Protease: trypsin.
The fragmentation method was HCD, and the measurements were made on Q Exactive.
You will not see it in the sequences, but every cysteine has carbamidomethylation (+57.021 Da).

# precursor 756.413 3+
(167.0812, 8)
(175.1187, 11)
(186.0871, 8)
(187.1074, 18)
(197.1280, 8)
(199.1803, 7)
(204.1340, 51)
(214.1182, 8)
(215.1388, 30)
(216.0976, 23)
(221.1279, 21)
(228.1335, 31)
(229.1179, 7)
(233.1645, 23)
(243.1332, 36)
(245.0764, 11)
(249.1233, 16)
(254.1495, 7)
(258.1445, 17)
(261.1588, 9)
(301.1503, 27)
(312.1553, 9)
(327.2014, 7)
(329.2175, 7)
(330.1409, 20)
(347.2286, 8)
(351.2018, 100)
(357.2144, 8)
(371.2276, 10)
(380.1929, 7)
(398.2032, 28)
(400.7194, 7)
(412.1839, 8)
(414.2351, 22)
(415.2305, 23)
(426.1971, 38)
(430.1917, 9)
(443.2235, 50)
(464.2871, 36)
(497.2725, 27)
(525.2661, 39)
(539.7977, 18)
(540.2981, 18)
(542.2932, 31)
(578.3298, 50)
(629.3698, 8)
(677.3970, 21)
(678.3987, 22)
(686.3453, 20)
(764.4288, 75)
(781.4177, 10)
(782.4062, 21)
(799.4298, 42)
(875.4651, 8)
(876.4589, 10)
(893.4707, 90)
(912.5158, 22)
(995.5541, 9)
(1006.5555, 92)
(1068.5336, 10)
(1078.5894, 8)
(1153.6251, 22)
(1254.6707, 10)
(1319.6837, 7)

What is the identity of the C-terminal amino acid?
It is lysine (K).

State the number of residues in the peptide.
Length: 22 residues.

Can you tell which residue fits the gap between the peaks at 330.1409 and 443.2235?
The residue matching the gap of 113.0826 is leucine or isoleucine (L/I), residue mass 113.0841.

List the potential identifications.
  SGANLVSGIITTFIESVNIFGK (confidence 99%)

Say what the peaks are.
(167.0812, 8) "?"
(175.1187, 11) "?"
(186.0871, 8) "AN internal"
(187.1074, 18) "y2-NH3+"
(197.1280, 8) "IT-H2O internal"
(199.1803, 7) "?"
(204.1340, 51) "y2+"
(214.1182, 8) "VN internal"
(215.1388, 30) "IT internal"
(216.0976, 23) "b3+"
(221.1279, 21) "TF-CO internal"
(228.1335, 31) "NL internal"
(229.1179, 7) "?"
(233.1645, 23) "FI-CO internal"
(243.1332, 36) "IE internal"
(245.0764, 11) "?"
(249.1233, 16) "TF internal"
(254.1495, 7) "?"
(258.1445, 17) "SGI internal"
(261.1588, 9) "FI internal"
(301.1503, 27) "SVN internal"
(312.1553, 9) "?"
(327.2014, 7) "NLV internal"
(329.2175, 7) "?"
(330.1409, 20) "b4+"
(347.2286, 8) "?"
(351.2018, 100) "y3+"
(357.2144, 8) "LVSG internal"
(371.2276, 10) "SGII internal"
(380.1929, 7) "?"
(398.2032, 28) "?"
(400.7194, 7) "?"
(412.1839, 8) "?"
(414.2351, 22) "NLVS internal"
(415.2305, 23) "a5+"
(426.1971, 38) "b5-NH3+"
(430.1917, 9) "ESVN internal"
(443.2235, 50) "b5+"
(464.2871, 36) "y4+"
(497.2725, 27) "?"
(525.2661, 39) "b6-NH3+"
(539.7977, 18) "?"
(540.2981, 18) "?"
(542.2932, 31) "b6+"
(578.3298, 50) "y5+"
(629.3698, 8) "?"
(677.3970, 21) "y6+"
(678.3987, 22) "?"
(686.3453, 20) "b8+"
(764.4288, 75) "y7+"
(781.4177, 10) "b9-H2O+"
(782.4062, 21) "b9-NH3+"
(799.4298, 42) "b9+"
(875.4651, 8) "y8-H2O+"
(876.4589, 10) "?"
(893.4707, 90) "y8+"
(912.5158, 22) "b10+"
(995.5541, 9) "b11-H2O+"
(1006.5555, 92) "y9+"
(1068.5336, 10) "?"
(1078.5894, 8) "?"
(1153.6251, 22) "y10+"
(1254.6707, 10) "y11+"
(1319.6837, 7) "?"

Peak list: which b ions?
b3, b4, b5, b6, b8, b9 and b10.

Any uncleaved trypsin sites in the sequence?
No site was missed.

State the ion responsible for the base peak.
The m/z 351.2018 peak is y3+, meaning the last 3 residues (FGK), charge 1+.

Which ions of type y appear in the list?
y2, y3, y4, y5, y6, y7, y8, y9, y10 and y11.